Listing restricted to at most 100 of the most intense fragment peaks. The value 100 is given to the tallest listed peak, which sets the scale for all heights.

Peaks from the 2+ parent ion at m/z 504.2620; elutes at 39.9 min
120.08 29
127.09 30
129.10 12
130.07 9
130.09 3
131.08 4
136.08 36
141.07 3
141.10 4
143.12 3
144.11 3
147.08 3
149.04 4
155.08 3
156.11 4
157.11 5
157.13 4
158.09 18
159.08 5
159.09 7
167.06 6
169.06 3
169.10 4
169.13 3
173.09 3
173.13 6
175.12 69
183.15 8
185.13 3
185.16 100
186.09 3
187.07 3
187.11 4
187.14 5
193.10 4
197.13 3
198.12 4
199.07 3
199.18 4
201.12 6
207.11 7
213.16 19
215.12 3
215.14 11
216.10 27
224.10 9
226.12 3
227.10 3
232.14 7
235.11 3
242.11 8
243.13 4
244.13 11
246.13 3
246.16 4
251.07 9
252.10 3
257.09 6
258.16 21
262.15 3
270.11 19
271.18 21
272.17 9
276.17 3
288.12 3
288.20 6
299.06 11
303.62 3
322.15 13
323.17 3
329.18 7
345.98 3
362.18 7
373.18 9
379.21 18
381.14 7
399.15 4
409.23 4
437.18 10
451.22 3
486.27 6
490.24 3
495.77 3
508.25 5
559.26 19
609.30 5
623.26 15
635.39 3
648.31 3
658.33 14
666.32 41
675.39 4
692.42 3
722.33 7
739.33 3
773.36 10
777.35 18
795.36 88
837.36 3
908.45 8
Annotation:
y1 +R: 175.12
y2 +G: 232.14
y3 +F: 379.21
y4 +E: 508.25
y5 +T: 609.30
y6 +G: 666.32
y7 +E: 795.36
y8 +I: 908.45
b2 +VI: 213.16
y1-H2O: 157.11
y1-NH3: 158.09
y2-NH3: 215.12
y3-NH3: 362.18
y4-H2O: 490.24
y6-H2O: 648.31
y7-H2O: 777.35
a2: 185.16
int(GT-CO): 131.08
int(GT-H2O): 141.07
int(GT): 159.08
int(EG-H2O): 169.06
int(EG): 187.07
int(IE-CO): 215.14
int(IE): 243.13
int(EGT-H2O): 270.11
int(EGT): 288.12
imm. F: 120.08
Peptide call: VIEGTEFGR
How sure: confident
Formula: C44H70N12O15; Monoisotopic mass: 1006.5084 Da; Share of listed intensity explained: 49%; Bond coverage: 8 of 8; Protein: enoyl-CoA hydratase (PTSG_07214, F2UEE1); Location: 249-257; Taxon: Salpingoeca rosetta; Observed mass: 1006.509 Da; Order not shown by the fragments: none

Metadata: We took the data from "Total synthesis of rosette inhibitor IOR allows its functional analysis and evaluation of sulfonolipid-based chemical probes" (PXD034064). Enzymatic digestion was performed using trypsin.